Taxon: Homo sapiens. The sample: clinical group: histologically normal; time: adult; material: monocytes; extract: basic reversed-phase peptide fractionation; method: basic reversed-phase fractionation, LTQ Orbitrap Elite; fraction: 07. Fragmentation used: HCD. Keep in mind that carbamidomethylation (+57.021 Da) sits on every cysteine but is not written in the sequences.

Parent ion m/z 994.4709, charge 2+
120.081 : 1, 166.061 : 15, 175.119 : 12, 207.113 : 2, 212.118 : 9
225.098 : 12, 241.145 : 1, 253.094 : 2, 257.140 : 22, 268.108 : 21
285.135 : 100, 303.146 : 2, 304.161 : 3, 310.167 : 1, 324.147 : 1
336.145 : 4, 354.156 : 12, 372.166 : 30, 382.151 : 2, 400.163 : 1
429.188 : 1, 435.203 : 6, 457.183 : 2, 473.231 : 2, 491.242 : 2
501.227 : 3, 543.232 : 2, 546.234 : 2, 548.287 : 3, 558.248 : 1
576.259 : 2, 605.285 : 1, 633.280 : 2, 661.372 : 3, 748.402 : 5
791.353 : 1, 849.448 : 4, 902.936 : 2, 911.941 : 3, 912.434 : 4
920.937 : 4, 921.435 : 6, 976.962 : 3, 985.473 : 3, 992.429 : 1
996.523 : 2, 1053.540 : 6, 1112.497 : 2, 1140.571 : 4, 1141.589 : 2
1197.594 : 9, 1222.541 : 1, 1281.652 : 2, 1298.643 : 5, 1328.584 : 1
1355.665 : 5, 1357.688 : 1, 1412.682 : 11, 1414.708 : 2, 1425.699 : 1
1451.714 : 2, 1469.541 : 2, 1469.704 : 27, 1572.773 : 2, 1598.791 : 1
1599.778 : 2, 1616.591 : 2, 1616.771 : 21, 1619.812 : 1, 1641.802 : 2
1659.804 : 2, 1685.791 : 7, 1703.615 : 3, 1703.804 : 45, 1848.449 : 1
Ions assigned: imm(F) 120.08, y_1 175.12, HS internal 225.10, a_2 257.14, b_2 285.14, y_2 304.16, b_3-H2O 354.16, b_3 372.17, HSFG internal 429.19, y_3 435.20, b_4-H2O 501.23, y_4 548.29, b_5-H2O 558.25, b_5 576.26, a_6 605.29, b_6 633.28, y_5 661.37, y_6 748.40, b_8 791.35, y_7 849.45, y_18 2+ 920.94, y_18 2+ isotope 921.44, parent-H2O 2+ 985.47, b_11 992.43, y_8 996.52, y_9 1053.54, y_10 1140.57, y_11 1197.59, y_12 1298.64, y_13 1355.67, y_14 1412.68, y_15 1469.70, y_16 1616.77, y_17-H2O 1685.79, y_17 1703.80
First choice: FHSFGGGTGSGFTSLLMER
Confidence: confident, 99%
Mods: none | Monoisotopic mass: 1986.9258 Da | Precursor error: +0.7 ppm | Intensity explained: 77%